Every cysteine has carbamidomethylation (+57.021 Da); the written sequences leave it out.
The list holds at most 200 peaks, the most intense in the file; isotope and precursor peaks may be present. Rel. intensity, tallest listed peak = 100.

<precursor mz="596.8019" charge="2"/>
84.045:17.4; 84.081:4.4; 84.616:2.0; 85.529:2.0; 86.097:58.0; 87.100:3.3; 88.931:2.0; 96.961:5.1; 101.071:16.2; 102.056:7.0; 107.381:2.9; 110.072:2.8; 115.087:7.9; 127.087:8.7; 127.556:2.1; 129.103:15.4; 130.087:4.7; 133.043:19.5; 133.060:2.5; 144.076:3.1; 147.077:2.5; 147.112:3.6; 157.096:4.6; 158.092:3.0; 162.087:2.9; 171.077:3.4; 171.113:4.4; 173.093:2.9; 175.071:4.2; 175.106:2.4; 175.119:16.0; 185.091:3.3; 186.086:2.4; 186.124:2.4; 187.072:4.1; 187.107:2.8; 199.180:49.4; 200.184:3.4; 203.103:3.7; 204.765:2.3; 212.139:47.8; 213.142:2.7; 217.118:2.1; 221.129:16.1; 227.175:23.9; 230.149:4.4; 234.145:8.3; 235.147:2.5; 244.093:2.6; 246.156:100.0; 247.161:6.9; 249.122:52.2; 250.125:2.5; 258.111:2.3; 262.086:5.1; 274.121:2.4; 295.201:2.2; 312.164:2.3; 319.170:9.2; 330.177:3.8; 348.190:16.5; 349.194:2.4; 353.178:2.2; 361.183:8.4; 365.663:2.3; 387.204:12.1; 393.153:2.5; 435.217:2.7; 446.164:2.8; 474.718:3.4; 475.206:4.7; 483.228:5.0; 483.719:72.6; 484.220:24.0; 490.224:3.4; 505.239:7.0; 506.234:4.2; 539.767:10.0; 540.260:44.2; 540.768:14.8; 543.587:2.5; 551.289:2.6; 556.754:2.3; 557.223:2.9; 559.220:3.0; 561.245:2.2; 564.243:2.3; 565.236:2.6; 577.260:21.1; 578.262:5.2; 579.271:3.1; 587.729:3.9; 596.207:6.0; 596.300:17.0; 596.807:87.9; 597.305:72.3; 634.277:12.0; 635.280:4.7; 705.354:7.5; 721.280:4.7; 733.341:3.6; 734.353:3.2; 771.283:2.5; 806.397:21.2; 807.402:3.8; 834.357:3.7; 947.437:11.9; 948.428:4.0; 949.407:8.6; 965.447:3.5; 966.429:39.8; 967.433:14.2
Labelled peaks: 84.045 (immonium E-18); 84.081 (immonium K-17); 86.097 (immonium L/I); 87.100 (immonium L/I M+1); 102.056 (immonium E); 133.043 (immonium C(cam)); 158.092 (y1-17); 175.119 (y1); 187.072 (int(N(+0.98)A)); 199.180 (a2); 200.184 (a2 M+1); 212.139 (int(TK-18)); 213.142 (int(TK-18) M+1); 227.175 (b2); 230.149 (int(TK)); 246.156 (y2); 247.161 (y2 M+1); 262.086 (int(CT)); 274.121 (int(LC)); 353.178 (y6^2); 361.183 (y3); 387.204 (b3); 474.718 (y8-18^2); 475.206 (y8-17^2); 483.719 (y8^2); 484.220 (y8^2 M+1); 490.224 (y4); 540.260 (y9^2); 577.260 (y5); 578.262 (y5 M+1); 579.271 (y5 M+2); 705.354 (y6); 806.397 (y7); 807.402 (y7 M+1); 947.437 (b8); 948.428 (y8-18); 949.407 (y8-17); 966.429 (y8); 967.433 (y8 M+1)
ID: ILCTKSEN(+0.98)AR
ID confidence: almost certain, 99%
Other contenders: none in contention
PTMs: deamidation on N8
Molecular formula: C48H85N15O18S
Explained intensity: 56%
Cleavages seen: 9 of 9
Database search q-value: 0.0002
Stretches of unproven order: none

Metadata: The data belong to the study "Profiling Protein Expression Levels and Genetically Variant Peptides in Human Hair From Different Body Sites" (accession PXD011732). Sample species: Homo sapiens. Enzyme: trypsin. Instrument: Q Exactive; fragmentation: HCD.